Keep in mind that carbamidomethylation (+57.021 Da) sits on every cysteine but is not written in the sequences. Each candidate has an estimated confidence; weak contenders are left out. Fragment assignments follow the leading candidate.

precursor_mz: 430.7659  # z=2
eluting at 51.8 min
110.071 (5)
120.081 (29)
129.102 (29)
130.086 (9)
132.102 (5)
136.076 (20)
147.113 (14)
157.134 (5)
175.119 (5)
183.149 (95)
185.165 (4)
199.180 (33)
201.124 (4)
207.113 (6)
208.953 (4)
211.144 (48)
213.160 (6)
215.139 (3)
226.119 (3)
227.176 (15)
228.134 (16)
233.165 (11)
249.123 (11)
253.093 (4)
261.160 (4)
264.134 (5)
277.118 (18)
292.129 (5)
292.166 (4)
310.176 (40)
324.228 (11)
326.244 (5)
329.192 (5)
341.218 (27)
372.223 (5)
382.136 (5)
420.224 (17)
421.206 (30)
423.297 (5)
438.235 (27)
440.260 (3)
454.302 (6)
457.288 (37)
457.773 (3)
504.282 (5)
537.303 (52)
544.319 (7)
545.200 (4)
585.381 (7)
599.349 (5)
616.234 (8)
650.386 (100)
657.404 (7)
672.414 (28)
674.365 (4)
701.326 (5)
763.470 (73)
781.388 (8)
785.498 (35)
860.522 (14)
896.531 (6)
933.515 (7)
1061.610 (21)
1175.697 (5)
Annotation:
* 147.113 = y1
* 310.176 = y2
* 438.235 = y3
* 537.303 = y4
* 650.386 = y5
* 763.470 = y6
* 211.144 = b2
* 324.228 = b3
* 423.297 = b4
* 129.102 = y1-H2O
* 130.086 = y1-NH3
* 292.166 = y2-H2O
* 420.224 = y3-H2O
* 421.206 = y3-NH3
* 183.149 = a2
* 860.522 = precursor
* 185.165 = IV-CO internal
* 199.180 = LI-CO internal
* 213.160 = IV internal
* 227.176 = LI internal
* 228.134 = VQ internal
* 264.134 = QY-CO internal
* 292.129 = QY internal
* 326.244 = LIV internal
* 341.218 = IVQ internal
* 454.302 = LIVQ internal
* 504.282 = IVQY internal
* 136.076 = imm. Y
Candidate: PLIVQYK, almost certain, 99%
Mods: none
Calculated monoisotopic mass: 859.5167 Da
Precursor mass error: +0.6 ppm
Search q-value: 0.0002
Neutral mass: 859.517 Da
Stretches of unproven order: none

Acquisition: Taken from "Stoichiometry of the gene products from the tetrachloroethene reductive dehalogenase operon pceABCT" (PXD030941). The enzyme used for digestion was trypsin. Which instrument? Orbitrap Exploris 480.